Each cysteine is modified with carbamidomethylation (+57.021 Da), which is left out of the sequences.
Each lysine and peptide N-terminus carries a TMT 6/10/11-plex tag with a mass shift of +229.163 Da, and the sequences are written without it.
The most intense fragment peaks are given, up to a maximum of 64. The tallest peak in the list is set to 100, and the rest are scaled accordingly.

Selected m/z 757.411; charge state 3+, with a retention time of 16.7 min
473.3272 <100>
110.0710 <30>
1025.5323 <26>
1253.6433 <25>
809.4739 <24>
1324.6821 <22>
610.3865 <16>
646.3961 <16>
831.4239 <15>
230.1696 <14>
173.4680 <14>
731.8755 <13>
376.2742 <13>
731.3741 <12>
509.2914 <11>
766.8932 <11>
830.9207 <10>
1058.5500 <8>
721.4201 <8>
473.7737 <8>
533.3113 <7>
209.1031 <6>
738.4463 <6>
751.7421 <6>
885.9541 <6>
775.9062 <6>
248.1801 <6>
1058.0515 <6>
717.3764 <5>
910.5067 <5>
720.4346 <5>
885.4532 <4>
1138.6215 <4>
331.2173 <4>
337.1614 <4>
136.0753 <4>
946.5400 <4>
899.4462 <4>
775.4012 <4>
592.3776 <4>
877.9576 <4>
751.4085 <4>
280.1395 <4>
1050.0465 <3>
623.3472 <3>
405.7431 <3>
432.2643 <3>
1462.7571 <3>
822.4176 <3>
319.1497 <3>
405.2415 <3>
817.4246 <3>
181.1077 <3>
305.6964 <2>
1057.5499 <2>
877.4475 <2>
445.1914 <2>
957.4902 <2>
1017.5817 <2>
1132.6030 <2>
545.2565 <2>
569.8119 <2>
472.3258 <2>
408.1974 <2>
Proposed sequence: TTTLYTDIDAHAQHPK
Reliability: secure
Modifications: only the fixed ones
Elemental formula: C95[13C]8H162N24[15N]2O31
Bond coverage: 14 of 15
Protein match: Acetyl-CoA hydrolase (CTHT_0015140, G0S1X1)
Protein positions: 720-735
Precursor neutral mass: 2269.211 Da
Fragment matches:
| m/z | ion |
|---|---|
| 473.3272 | y2 |
| 110.0710 | H immonium |
| 1025.5323 | b7 |
| 1253.6433 | b9 |
| 1324.6821 | b10 |
| 610.3865 | y3 |
| 646.3961 | b4 |
| 831.4239 | b13++ M+1 |
| 230.1696 | tag ion |
| 731.8755 | b11++ M+1 |
| 376.2742 | y1 |
| 731.3741 | b11++ |
| 509.2914 | y7++ |
| 766.8932 | b12++ |
| 830.9207 | b13++ |
| 721.4201 | y4-NH3 |
| 473.7737 | y6++ |
| 533.3113 | b3 |
| 209.1031 | AH internal |
| 738.4463 | y4 |
| 751.7421 | prec-H2O+++ M+1 |
| 910.5067 | b6 |
| 720.4346 | y4-H2O |
| 1138.6215 | b8 |
| 331.2173 | b1 |
| 337.1614 | HAQ internal |
| 136.0753 | Y immonium |
| 946.5400 | y6 |
| 899.4462 | b14++ |
| 592.3776 | y3-H2O |
| 751.4085 | prec-H2O+++ |
| 280.1395 | AHA internal |
| 623.3472 | y9++ |
| 432.2643 | b2 |
| 405.2415 | y5++ |
| 181.1077 | AH-CO internal |
| 305.6964 | y3++ |
| 445.1914 | TDID internal |
| 1017.5817 | y7 |
| 1132.6030 | y8 |
| 408.1974 | AHAQ internal |

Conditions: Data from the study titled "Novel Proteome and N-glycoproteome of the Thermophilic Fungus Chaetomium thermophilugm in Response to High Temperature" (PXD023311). Source species: Thermochaetoides thermophila. The sample: strain: CGMCC 3.17990; material: mycelium; medium: CCM medium; time: 3 days growth; temperature: 30, 50 and 55 °C mixed in one TMT set; fraction: 16. The protease here was trypsin. Measured on Q Exactive Plus (HCD).